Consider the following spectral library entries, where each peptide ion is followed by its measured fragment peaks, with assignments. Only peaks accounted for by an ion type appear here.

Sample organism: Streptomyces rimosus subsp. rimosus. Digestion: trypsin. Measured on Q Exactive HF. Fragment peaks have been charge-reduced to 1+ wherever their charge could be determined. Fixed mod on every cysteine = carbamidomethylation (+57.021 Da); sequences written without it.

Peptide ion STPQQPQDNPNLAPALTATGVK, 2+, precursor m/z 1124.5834
198.124; I=5 "PQ-CO internal"
226.119; I=32 "PQ internal"
341.147; I=3 "PQD internal"
354.178; I=67 "PQQ internal"
404.251; I=8 "y4"
414.201; I=3 "b4"
455.188; I=10 "PQDN internal"
475.290; I=7 "y5"
524.251; I=5 "b5-H2O"
542.260; I=6 "b5"
576.339; I=10 "y6"
689.426; I=3 "y7"
857.511; I=82 "y9"
928.551; I=31 "y10"
1041.635; I=8 "y11"
1252.733; I=63 "y13"
1366.778; I=20 "y14"
1481.803; I=5 "y15"
1689.884; I=5 "y17-NH3"
1706.912; I=100 "y17"
1816.963; I=11 "y18-H2O"
1817.941; I=5 "y18-NH3"
2043.060; I=8 "y20-NH3"
2060.086; I=22 "y20"
ID confidence: 99%

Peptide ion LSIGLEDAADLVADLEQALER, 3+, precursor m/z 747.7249
171.113; I=5 "IG internal"
173.129; I=4 "a2"
175.119; I=19 "y1"
187.072; I=6 "DA internal"
201.124; I=13 "b2"
215.139; I=3 "LE-CO internal"
229.119; I=5 "DL internal"
240.099; I=3 "EQ-H2O internal"
243.134; I=6 "LE internal"
258.109; I=5 "EQ internal"
286.138; I=8 "VAD internal"
296.197; I=4 "b3-H2O"
300.155; I=6 "GLE internal"
304.162; I=16 "y2"
353.219; I=5 "b4-H2O"
358.161; I=3 "LED internal"
371.230; I=5 "b4"
373.135; I=5 "DAAD internal"
399.225; I=3 "ADLV internal"
400.221; I=3 "y3-NH3"
417.246; I=14 "y3"
484.318; I=3 "b5"
486.219; I=5 "DLEQ internal"
488.284; I=23 "y4"
595.349; I=3 "b6-H2O"
599.314; I=12 "y5-NH3"
616.343; I=37 "y5"
727.371; I=6 "y6-H2O"
745.386; I=70 "y6"
781.409; I=6 "b8-H2O"
799.420; I=6 "b8"
841.446; I=3 "y7-NH3"
852.444; I=4 "b9-H2O"
858.469; I=38 "y7"
870.458; I=5 "b9"
956.474; I=5 "y8-NH3"
967.474; I=12 "b10-H2O"
973.497; I=61 "y8"
985.485; I=55 "b10"
1026.517; I=11 "y9-H2O"
1044.534; I=100 "y9"
1080.559; I=9 "b11-H2O"
1098.571; I=15 "b11"
1143.602; I=20 "y10"
1383.704; I=3 "b14"
ID confidence: 99%